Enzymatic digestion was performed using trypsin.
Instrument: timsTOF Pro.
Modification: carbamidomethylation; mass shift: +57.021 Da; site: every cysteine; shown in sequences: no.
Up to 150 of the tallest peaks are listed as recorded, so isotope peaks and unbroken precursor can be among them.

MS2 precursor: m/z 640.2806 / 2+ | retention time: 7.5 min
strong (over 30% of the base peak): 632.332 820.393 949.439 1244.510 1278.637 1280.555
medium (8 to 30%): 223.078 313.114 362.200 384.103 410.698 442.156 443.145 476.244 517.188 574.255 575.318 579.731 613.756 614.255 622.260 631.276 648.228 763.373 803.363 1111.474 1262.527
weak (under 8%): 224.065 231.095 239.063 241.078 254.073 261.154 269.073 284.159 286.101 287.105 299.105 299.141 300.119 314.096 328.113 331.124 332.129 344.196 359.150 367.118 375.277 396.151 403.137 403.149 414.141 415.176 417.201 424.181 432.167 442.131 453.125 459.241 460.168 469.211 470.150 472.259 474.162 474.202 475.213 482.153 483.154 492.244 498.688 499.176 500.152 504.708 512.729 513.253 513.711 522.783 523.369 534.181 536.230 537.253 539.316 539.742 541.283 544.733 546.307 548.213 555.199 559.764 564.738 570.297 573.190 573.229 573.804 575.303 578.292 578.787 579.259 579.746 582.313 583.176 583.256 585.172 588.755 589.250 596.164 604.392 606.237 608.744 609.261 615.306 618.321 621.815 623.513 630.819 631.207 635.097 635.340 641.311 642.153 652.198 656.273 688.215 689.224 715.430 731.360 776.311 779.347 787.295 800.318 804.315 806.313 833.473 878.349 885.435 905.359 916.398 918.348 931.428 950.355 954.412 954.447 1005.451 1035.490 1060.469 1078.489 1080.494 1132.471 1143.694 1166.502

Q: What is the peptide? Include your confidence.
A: NSEEGMGVNTNK
Conf.: very strong

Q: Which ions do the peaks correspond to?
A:
820.39  y8+
632.33  y6+
949.44  y9+
313.11  b3-H2O+
476.24  y4+
631.28  p-H2O++
763.37  y7+
517.19  b5+
362.20  y3+
442.16  b4-H2O+
648.23  b6+
443.15  b4-NH3+
575.32  y5+
410.70  y8++
803.36  y8-NH3+
574.26  y11-H2O++
631.21  b6-NH3+
500.15  b5-NH3+
1078.49  y10+
261.15  y2+
804.32  b8+
460.17  b4+
583.26  y11++
931.43  y9-H2O+
1060.47  y10-H2O+
615.31  y6-NH3+
314.10  b3-NH3+
688.22  b7-NH3+
787.30  b8-NH3+
689.22  b7-NH3+ iso1
539.74  y10++
331.12  b3+
499.18  b5-H2O+
344.20  y3-H2O+
918.35  b9+

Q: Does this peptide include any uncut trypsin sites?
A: Zero.